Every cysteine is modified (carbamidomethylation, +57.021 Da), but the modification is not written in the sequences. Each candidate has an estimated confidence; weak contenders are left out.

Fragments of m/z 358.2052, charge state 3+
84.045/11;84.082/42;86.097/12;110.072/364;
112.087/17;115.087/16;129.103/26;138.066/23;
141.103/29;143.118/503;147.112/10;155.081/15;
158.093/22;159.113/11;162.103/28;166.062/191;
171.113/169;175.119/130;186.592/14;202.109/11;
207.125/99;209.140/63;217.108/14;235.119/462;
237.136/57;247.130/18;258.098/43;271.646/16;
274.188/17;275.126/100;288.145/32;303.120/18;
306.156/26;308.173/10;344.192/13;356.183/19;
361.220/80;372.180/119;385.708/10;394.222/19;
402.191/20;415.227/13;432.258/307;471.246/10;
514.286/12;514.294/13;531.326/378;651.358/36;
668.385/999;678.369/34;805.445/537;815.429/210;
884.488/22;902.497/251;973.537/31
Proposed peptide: VAPHHVASVR (prob. 0.99)
Error: +0.0 ppm | Share of listed intensity explained: 85% | Protein match: Transcriptional repressor MprA (SRIMR7_12405, A0ABY3Z397) | Protein's organism: Streptomyces rimosus
Annotation:
y6 668.385
y7 805.445
a2 143.118
int(PH) 235.119
y5 531.326
immonium H 110.072
y4 432.258
y8 902.497
b2 171.113
y1 175.119
int(PHH) 372.180
int(HH) 275.126
int(PH-CO) 207.125
y3 361.220
int(HV-CO) 209.140
int(HV) 237.136
y6-NH3 651.358
y9 973.537
int(APH) 306.156
y8-H2O 884.488
y1-NH3 158.093
y7-H2O^2 394.222
int(HH-CO) 247.130
y2 274.188
immonium R-NH3 112.087
b5^2 271.646
y3-NH3 344.192
y4-NH3 415.227
y5-NH3 514.294
int(HVA) 308.173
int(PHHV) 471.246

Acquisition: The sample under study is from Streptomyces rimosus subsp. rimosus. The peptides come from proteins digested with trypsin. Analysis was carried out on Q Exactive HF. Fragments with a clear isotope pattern were recalculated as singly charged ions.